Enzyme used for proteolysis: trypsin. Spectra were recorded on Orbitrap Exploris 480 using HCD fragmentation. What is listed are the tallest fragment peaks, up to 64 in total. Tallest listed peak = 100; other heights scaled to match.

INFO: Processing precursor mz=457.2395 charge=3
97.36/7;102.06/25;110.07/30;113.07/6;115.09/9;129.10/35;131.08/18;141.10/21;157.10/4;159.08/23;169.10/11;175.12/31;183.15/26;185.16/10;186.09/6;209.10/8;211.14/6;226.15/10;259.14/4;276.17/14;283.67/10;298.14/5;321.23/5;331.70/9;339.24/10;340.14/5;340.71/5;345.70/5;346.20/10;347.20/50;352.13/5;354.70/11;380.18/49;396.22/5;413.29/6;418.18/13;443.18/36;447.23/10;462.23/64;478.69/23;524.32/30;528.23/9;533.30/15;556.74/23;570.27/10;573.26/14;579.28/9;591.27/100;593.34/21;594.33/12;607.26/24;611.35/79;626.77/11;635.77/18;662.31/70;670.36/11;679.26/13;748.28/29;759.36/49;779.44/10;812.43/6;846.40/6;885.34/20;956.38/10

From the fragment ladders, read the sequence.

For the precursor at m/z 457.2395 in charge state 3+, the neutral mass is 1368.697 Da.

From a start of water plus a proton (19.018), the y ions read from the C-terminal end:
y1 175.12: +156.10 = R
y2 276.17: +101.05 = T
y3 347.20: +71.03 = A
y4 462.23: +115.03 = D
y5 591.27: +129.04 = E
y6 662.31: +71.04 = A
y7 759.36: +97.05 = P
y8 846.40: +87.04 = S
MH+ - last y ion: 523.30 = unidentified residues

b series, reading in from the N-terminus, initial value a proton (1.007):
b2 226.15: +225.14 = a gap that could be K + P
b3 339.24: +113.09 = L/I
b5 524.32: +185.08 = a gap that could be A + N, or G + Q
b6 611.35: +87.03 = S
b8 779.44: +168.09 = a gap that could be A + P

Putting the steps together: [225.14 Da]L[185.08 Da]SPAEDATR. This is not a full sequence. Any L could be I.

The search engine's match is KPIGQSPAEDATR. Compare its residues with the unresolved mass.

225.14 Da is KP, whose residues add up to 225.148.
185.08 Da is GQ, whose residues add up to 185.080.
Total: 1368.700 Da calculated, 1368.697 Da from the precursor.

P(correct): 99%
Marked peaks:
* 591.27 = y5
* 611.35 = b6
* 662.31 = y6
* 462.23 = y4
* 347.20 = y3
* 759.36 = y7
* 380.18 = y7++
* 175.12 = y1
* 524.32 = b5
* 183.15 = PI-CO internal
* 102.06 = imm E
* 593.34 = b6-H2O
* 141.10 = PA-CO internal
* 276.17 = y2
* 573.26 = y5-H2O
* 354.70 = b7++
* 169.10 = PA internal
* 339.24 = b3
* 779.44 = b8
* 346.20 = b7-NH3++
* 226.15 = b2
* 186.09 = GQ internal
* 211.14 = PI internal
* 846.40 = y8
* 321.23 = b3-H2O
* 298.14 = PAE internal
* 345.70 = b7-H2O++
* 259.14 = y2-NH3